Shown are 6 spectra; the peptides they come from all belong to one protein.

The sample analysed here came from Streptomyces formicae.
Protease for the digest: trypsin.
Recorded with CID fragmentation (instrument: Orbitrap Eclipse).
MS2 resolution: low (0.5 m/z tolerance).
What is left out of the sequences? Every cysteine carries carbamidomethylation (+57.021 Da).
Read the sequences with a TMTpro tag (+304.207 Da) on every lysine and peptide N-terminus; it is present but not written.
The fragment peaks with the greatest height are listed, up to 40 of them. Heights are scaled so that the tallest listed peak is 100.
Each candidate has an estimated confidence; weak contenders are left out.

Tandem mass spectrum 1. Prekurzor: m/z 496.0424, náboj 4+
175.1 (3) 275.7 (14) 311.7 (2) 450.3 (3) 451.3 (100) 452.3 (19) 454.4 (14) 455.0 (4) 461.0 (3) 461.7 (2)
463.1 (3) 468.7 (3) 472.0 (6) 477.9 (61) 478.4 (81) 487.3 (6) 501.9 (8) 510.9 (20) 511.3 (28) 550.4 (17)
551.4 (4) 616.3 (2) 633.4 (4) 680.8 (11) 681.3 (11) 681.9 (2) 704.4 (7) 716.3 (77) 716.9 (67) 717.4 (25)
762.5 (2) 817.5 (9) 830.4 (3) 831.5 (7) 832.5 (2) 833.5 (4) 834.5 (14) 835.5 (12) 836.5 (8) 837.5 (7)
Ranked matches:
  NVHAHPTLGEAVK: secure, 98%
Marked peaks: 451.3 -> y1, 478.4 -> b11+++, 716.3 -> b11++, 511.3 -> y7++ or b12+++, 452.3 -> y1 isotope, 550.4 -> y2, 454.4 -> b10+++, 275.7 -> y2++, 680.8 -> b10++, 551.4 -> y2 isotope, 461.0 -> y6++, 616.3 -> b9++

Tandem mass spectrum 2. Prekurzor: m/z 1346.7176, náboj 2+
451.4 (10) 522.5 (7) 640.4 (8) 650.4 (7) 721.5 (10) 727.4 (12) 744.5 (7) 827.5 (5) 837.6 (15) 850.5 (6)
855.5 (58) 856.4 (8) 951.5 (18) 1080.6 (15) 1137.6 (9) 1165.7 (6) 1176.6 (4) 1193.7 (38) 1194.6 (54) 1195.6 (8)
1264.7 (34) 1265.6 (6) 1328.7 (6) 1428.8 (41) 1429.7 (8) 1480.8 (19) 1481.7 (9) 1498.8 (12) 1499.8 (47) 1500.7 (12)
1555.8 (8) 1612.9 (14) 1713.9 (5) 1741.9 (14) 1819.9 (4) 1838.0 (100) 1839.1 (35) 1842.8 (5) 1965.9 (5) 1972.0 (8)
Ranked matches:
  ATYSQPQIASFGWTEAQAK: secure, 99%
Marked peaks: 1838.0 -> y14, 855.5 -> b5, 1194.6 -> y8, 1499.8 -> y11, 1428.8 -> y10, 1193.7 -> b8, 1839.1 -> y14 isotope, 1264.7 -> b9, 1480.8 -> b11-H2O, 951.5 -> y6, 1080.6 -> b7, 837.6 -> b5-H2O, 1612.9 -> y12, 1741.9 -> b13, 727.4 -> b4, 1500.7 -> y11 isotope, 1498.8 -> b11, 721.5 -> y4, 451.4 -> y1, 1137.6 -> y7, 1481.7 -> b11-H2O isotope, 1972.0 -> b15, 640.4 -> b3, 1429.7 -> y10 isotope, 1195.6 -> y8 isotope, 856.4 -> b5 isotope, 1555.8 -> b12, 522.5 -> y2, 650.4 -> y3, 850.5 -> y5, 1265.6 -> b9 isotope, 1165.7 -> a8, 1842.8 -> b14, 827.5 -> a5, 1713.9 -> a13, 1965.9 -> y15, 1819.9 -> y14-H2O

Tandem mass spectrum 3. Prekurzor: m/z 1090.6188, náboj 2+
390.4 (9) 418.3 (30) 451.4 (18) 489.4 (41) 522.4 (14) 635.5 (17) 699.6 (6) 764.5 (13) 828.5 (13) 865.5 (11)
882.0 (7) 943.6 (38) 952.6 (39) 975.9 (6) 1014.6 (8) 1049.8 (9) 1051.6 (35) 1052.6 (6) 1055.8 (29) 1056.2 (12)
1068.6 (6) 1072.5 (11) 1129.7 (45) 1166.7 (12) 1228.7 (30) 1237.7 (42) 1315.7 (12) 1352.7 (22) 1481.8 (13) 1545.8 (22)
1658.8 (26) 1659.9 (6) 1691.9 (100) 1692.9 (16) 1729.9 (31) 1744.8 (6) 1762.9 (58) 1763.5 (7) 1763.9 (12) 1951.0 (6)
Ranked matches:
  IAPLEDADVSTELAK: secure, 99%
Marked peaks: 1691.9 -> y13, 1762.9 -> y14, 1129.7 -> b8, 1237.7 -> y9, 489.4 -> b2, 952.6 -> y6, 943.6 -> b6, 1051.6 -> y7, 1729.9 -> b14, 1228.7 -> b9, 418.3 -> b1, 1658.8 -> b13, 1352.7 -> y10, 1545.8 -> b12, 451.4 -> y1, 635.5 -> y3, 1692.9 -> y13 isotope, 522.4 -> y2, 1481.8 -> y11, 764.5 -> y4, 828.5 -> b5, 1315.7 -> b10, 1166.7 -> y8, 865.5 -> y5, 390.4 -> a1, 1014.6 -> b7, 882.0 -> y14++, 699.6 -> b4, 1052.6 -> y7 isotope, 1659.9 -> b13 isotope, 1744.8 -> y14-H2O

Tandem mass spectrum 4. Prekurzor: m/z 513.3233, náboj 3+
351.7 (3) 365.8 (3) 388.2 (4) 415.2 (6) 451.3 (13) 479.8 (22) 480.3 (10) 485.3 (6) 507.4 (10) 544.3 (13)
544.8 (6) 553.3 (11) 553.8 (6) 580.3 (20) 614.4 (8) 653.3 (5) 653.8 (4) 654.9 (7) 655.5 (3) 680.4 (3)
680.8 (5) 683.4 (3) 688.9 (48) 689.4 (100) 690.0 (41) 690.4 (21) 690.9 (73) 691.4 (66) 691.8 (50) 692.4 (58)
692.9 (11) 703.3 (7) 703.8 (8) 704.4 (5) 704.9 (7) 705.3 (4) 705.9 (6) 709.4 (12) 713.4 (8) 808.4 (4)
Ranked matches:
  RVAVVEEK: secure, 99%
Marked peaks: 479.8 -> b6++, 580.3 -> y2, 451.3 -> y1, 544.3 -> b7++, 709.4 -> y3, 507.4 -> prec-H2O+++, 614.4 -> b3-NH3, 415.2 -> b5++, 808.4 -> y4, 365.8 -> b4++

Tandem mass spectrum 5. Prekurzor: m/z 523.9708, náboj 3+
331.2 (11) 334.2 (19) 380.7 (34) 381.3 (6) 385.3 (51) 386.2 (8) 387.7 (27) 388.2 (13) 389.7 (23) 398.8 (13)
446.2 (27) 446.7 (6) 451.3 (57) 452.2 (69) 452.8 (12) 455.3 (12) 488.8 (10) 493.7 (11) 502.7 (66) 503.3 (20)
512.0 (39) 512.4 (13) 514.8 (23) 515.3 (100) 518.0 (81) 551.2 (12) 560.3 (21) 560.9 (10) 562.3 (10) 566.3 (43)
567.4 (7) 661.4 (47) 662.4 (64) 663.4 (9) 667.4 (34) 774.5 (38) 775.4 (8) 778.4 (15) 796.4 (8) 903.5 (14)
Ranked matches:
  QEVLETDK: secure, 99%
Marked peaks: 518.0 -> prec-H2O+++, 452.2 -> b5++, 502.7 -> b6++, 451.3 -> y1, 661.4 -> b3, 566.3 -> y2, 774.5 -> b4, 667.4 -> y3, 387.7 -> b4++, 446.2 -> y5-H2O++, 389.7 -> y4-H2O++, 560.3 -> b7++ or y7-H2O++, 334.2 -> y3++, 778.4 -> y4-H2O, 903.5 -> b5, 398.8 -> y4++, 455.3 -> y5++, 562.3 -> b2, 775.4 -> b4 isotope, 796.4 -> y4, 567.4 -> y2 isotope

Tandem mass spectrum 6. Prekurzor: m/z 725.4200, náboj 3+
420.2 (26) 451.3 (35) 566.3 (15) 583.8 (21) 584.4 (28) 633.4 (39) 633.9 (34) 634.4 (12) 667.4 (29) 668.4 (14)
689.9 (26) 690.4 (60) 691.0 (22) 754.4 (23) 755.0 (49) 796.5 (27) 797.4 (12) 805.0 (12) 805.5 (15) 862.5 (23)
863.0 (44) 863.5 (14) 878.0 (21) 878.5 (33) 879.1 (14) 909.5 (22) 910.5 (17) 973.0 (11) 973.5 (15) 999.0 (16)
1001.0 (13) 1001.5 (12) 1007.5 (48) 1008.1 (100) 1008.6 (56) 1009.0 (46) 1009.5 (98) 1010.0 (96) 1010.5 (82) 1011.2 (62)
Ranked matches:
  DGKQEVLETDK: secure, 99%
Marked peaks: 1008.6 -> y6, 863.0 -> b10++, 633.4 -> y8++ or b6++, 451.3 -> y1, 878.5 -> y10++, 667.4 -> y3, 796.5 -> y4, 689.9 -> b7++, 420.2 -> b1, 754.4 -> b8++, 909.5 -> y5 or b3, 583.8 -> b5++, 805.5 -> b9++, 566.3 -> y2, 668.4 -> y3 isotope, 797.4 -> y4 isotope

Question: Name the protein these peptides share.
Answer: Dihydrolipoyl dehydrogenase (KY5_0322, A0A291Q0T0).

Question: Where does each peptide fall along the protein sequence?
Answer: RVAVVEEK (29-36), IAPLEDADVSTELAK (209-223), DGKQEVLETDK (256-266), QEVLETDK (259-266), ATYSQPQIASFGWTEAQAK (351-369), NVHAHPTLGEAVK (442-454).

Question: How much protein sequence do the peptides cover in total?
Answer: Covered: 66 of 467 residues = 14%.